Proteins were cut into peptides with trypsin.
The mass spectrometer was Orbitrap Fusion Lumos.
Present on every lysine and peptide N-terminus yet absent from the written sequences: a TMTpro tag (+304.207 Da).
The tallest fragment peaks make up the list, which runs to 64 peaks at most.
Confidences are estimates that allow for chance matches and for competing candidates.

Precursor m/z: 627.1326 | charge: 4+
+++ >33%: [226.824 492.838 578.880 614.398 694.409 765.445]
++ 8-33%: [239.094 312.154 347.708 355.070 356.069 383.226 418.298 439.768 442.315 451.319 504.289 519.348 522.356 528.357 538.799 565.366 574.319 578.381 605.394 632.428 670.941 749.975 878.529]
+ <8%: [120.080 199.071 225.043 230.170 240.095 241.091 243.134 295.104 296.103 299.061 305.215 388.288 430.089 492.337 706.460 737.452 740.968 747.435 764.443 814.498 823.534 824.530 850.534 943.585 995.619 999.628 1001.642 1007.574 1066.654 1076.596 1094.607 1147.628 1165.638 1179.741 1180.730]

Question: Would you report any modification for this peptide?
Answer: Modifications to report: none.

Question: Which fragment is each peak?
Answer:
451.32 y1
442.32 y2 2+
492.84 y3 2+
528.36 y4 2+
578.88 y5 2+
614.40 y6 2+
670.94 y7 2+
706.46 y8 2+
749.98 y9 2+
814.50 y10 2+
418.30 b1
565.37 b2
694.41 b3
765.45 b4
878.53 b5
1007.57 b6
1094.61 b7
1165.64 b8
519.35 y4-H2O 2+
605.39 y6-H2O 2+
740.97 y9-H2O 2+
747.44 b4-H2O
1076.60 b7-H2O
1147.63 b8-H2O
737.45 a4
850.53 a5
243.13 LE internal
120.08 Imm-F
305.22 cleaved tag

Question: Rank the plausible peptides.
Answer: IFEALESALATATKK [very high, 99%]